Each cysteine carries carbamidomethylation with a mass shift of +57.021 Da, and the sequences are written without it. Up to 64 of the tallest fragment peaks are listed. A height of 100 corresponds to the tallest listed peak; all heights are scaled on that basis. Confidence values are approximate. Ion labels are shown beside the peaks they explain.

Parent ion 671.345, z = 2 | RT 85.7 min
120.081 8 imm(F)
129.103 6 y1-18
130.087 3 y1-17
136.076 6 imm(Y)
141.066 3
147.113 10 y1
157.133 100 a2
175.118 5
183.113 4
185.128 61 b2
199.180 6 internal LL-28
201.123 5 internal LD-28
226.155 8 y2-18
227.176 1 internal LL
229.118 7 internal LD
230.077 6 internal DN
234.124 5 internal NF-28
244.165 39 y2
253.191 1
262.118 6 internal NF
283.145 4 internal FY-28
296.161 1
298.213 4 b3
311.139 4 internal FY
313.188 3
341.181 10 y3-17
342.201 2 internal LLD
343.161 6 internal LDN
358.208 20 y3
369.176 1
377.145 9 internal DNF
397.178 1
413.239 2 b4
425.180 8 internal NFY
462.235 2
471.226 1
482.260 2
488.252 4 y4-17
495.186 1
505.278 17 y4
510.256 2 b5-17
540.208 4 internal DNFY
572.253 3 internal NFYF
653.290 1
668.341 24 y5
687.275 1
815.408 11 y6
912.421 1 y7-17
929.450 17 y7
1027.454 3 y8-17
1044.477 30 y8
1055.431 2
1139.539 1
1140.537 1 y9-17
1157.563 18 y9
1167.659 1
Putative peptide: ALLDNFYFNPK
Estimated confidence: 99%
Other contenders: none
Mods: none
Molecular formula: C65H92N14O17
Calculated mass: 1340.6765 Da
Measured neutral mass: 1340.675 Da

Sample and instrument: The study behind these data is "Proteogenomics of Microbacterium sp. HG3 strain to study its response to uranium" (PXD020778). Taxon: Microbacterium sp. The sample: strain: HG3. The proteins underwent trypsin digestion. Acquisition instrument: Q Exactive HF.